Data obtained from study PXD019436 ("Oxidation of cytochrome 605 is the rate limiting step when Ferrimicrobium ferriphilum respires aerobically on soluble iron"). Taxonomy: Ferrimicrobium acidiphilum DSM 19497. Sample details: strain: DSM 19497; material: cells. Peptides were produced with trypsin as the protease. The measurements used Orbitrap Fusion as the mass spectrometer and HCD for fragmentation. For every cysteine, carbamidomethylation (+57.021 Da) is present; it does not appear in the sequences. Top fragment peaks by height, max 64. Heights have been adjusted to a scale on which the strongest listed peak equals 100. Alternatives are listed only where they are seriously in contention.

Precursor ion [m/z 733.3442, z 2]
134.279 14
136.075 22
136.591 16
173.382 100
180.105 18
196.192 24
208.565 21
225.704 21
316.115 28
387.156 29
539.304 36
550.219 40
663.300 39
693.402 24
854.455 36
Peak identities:
316.115  b3
387.156  b4
550.219  b5
663.300  b6
136.075  imm(Y)
Best candidate: DAEAYLGDTVNQAV
Estimated probability: 80%
Other candidates: other (20%)
Measured neutral mass: 1464.674 Da